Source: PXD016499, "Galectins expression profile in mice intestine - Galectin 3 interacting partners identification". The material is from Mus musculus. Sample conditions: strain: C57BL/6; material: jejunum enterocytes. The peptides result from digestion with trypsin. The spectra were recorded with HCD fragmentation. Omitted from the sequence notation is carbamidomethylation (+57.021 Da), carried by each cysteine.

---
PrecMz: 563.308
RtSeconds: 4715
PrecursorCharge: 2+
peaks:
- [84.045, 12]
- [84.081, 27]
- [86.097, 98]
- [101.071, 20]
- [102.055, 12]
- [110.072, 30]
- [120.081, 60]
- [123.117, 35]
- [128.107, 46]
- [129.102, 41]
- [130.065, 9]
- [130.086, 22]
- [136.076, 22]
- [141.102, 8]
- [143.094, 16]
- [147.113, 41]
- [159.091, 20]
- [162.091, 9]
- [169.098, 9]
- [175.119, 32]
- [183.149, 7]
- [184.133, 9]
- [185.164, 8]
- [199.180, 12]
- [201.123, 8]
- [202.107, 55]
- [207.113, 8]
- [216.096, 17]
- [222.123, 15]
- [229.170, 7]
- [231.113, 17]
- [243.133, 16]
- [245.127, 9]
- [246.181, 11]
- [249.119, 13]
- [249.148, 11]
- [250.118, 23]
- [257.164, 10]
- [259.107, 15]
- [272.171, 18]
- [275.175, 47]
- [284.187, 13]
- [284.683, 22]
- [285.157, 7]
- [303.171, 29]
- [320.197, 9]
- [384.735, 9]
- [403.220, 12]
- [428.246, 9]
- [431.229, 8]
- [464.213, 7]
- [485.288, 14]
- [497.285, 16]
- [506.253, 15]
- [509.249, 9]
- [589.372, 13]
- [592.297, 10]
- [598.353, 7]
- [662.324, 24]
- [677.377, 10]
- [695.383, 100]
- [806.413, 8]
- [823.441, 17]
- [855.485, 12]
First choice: [+42.0106]-IFQPTPPGAR (75%)
Explained peaks: y1 +R = 175.12 | y5 = 497.29 | y5(2+) = 249.15 | y7 +PT = 695.38 | b2 +[+42.0106]-IF = 303.17 | b3 +Q = 431.23 | b7 = 823.44 | y7-18 = 677.38 | y8-18(2+) = 403.22 | b2-18 = 285.16 | b7-17 = 806.41 | a1 = 128.11 | a2 = 275.18 | immonium Q-17 = 84.05 | immonium L/I = 86.10 | immonium Q = 101.07 | immonium F = 120.08